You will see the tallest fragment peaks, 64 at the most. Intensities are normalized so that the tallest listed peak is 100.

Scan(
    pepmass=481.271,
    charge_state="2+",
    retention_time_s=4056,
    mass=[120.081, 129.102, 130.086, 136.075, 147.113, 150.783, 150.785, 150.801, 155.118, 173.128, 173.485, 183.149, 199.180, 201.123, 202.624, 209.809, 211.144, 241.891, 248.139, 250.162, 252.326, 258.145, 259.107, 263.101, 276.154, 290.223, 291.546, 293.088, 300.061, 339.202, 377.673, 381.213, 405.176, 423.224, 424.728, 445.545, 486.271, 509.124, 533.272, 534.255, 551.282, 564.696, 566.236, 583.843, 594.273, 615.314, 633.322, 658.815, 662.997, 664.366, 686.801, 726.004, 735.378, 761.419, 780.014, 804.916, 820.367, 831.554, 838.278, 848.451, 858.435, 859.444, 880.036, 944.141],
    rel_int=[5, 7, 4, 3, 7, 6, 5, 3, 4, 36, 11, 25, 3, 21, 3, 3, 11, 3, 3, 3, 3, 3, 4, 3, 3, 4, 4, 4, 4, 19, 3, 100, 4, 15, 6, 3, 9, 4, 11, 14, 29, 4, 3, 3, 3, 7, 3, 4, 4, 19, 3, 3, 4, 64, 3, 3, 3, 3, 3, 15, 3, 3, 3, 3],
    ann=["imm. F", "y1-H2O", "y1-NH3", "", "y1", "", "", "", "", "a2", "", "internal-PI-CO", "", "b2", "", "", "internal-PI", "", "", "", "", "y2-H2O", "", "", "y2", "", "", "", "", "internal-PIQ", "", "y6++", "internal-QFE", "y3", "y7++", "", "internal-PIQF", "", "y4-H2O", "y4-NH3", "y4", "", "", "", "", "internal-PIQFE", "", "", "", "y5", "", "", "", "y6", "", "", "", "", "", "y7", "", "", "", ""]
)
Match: LSPIQFEK
Confidence: firm, 99%
Not ruled out: none
Modified residues: none
Elemental formula: C45H72N10O13
Calculated monoisotopic mass: 960.5280 Da
Observed mass: 960.527 Da
Residues the ladder does not order: none

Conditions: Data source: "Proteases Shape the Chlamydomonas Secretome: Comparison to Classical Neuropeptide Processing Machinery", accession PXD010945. The sample under study is from Chlamydomonas reinhardtii. Recorded for this sample: material: soluble secretome of mating gametes; extract: SDS-PAGE gel slice, tryptic digest. Proteolytic enzyme: trypsin. The instrument used was Orbitrap Fusion.